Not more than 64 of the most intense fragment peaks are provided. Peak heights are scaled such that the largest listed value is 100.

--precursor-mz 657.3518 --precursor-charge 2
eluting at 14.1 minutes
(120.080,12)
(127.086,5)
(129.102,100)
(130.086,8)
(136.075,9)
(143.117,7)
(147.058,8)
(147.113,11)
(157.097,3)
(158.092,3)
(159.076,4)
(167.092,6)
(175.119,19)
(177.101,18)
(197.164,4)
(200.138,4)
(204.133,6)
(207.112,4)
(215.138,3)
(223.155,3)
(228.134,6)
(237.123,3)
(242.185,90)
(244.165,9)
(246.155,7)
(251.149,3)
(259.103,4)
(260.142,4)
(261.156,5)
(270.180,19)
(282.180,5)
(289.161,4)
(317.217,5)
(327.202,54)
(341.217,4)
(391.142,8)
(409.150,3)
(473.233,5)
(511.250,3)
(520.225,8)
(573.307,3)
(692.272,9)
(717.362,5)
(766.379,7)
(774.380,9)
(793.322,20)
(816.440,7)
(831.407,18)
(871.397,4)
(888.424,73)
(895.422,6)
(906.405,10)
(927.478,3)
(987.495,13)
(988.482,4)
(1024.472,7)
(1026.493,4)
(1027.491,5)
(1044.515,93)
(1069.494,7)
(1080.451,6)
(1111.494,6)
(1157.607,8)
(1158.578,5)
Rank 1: (+57.02)-VIGVGGGGSNAVNR
Confidence in the match: 85%
Also possible: nothing close
Modified residues: carbamidomethylation on the N-terminus
Theoretical neutral mass: 1312.6848 Da
Explained intensity: 65%
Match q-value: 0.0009
Residues whose order the peaks leave open: G8-S9, N10-V12
Fragment ions:
* 129.10 = a1
* 1044.52 = y12
* 242.19 = a2
* 888.42 = y10
* 327.20 = b3
* 270.18 = b2
* 175.12 = y1
* 831.41 = y9
* 987.50 = y11
* 774.38 = y8
* 1157.61 = y13
* 717.36 = y7
* 1027.49 = y12-NH3
* 871.40 = y10-NH3
* 289.16 = y2
* 259.10 = GSN internal
* 158.09 = y1-NH3
* 573.31 = y5
* 157.10 = b1

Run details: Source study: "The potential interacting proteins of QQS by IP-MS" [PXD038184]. The sample is from Arabidopsis thaliana. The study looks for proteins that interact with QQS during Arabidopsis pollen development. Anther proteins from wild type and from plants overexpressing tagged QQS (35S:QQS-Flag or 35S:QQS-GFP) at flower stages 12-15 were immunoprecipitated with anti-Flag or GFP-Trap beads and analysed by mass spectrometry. Conditions of this sample: material: anthers; time: flower stage 12-15; extract: immunoprecipitate. The protease here was trypsin. Instrument used: LTQ. Fragmentation used: HCD.